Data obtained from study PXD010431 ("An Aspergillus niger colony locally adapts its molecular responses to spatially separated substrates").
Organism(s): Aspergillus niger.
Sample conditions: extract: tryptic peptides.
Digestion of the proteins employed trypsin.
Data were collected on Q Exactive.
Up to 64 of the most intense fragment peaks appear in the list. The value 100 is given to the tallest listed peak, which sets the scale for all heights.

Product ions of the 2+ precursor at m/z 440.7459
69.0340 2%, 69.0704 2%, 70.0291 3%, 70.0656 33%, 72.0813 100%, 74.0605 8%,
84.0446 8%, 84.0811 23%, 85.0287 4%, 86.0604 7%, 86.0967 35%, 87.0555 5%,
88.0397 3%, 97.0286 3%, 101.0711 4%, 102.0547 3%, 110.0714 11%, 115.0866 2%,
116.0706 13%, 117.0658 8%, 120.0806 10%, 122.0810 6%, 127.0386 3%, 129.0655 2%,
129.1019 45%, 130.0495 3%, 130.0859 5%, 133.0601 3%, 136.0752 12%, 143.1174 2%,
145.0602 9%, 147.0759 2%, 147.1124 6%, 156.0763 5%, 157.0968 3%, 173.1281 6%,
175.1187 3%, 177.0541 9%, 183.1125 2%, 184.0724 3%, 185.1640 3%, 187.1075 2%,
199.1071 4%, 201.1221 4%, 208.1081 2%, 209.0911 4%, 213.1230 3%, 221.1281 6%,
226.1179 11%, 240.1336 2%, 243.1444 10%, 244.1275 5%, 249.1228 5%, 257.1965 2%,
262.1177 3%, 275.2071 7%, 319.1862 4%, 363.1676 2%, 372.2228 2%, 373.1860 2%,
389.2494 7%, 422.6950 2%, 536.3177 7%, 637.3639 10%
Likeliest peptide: SGVTFNKK - 99%
Molecular formula: C39H65N11O12 | Precursor error: -4.7 ppm | Intensity explained: 53% | Backbone bonds with an ion: 6 of 7 | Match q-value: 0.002 | Peptide ends: one end was not made by the enzyme
What each peak is:
y1 +K	147.1124
y2 +K	275.2071
y3 +N	389.2494
y4 +F	536.3177
y5 +T	637.3639
y5++	319.1862
b2 +SG	145.0602
b3 +V	244.1275
y1-H2O	129.1019
y1-NH3	130.0859
y2-H2O	257.1965
y3-NH3	372.2228
b3-H2O	226.1179
a2	117.0658
internal TFN	363.1676
immonium V	72.0813
immonium T	74.0605
immonium K-NH3	84.0811
immonium N	87.0555
immonium F	120.0806